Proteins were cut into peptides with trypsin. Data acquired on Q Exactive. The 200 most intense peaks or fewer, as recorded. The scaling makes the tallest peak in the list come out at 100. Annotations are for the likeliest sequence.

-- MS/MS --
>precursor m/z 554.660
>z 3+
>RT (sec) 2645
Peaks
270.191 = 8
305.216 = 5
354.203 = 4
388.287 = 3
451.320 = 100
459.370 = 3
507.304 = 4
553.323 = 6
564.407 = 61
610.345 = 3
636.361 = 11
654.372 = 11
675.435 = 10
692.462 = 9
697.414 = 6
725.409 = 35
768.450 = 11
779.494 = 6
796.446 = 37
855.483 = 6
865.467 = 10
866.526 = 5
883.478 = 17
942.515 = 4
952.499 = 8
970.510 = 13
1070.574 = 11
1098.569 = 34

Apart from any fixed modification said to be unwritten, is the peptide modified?
Yes. The peptide carries the following: a TMTpro tag on K12.

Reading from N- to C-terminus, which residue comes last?
K, lysine.

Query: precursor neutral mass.
Computed: 1660.958 Da. Method: (m/z − 1.00728) × 3.

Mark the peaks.
| m/z | ion |
|---|---|
| 270.191 | b2+ |
| 305.216 | tag ion |
| 354.203 | b6-H2O++ |
| 451.320 | y1+ |
| 564.407 | y2+ |
| 636.361 | b5-H2O+ |
| 654.372 | b5+ |
| 675.435 | y3-NH3+ |
| 692.462 | y3+ |
| 697.414 | a6+ |
| 725.409 | b6+ |
| 768.450 | a7+ |
| 779.494 | y4+ |
| 796.446 | b7+ |
| 855.483 | a8+ |
| 865.467 | b8-H2O+ |
| 866.526 | y5+ |
| 883.478 | b8+ |
| 942.515 | a9+ |
| 952.499 | b9-H2O+ |
| 970.510 | b9+ |
| 1070.574 | a10+ |
| 1098.569 | b10+ |

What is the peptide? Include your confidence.
RIPWTAASSQLK[TMTpro], probability 0.99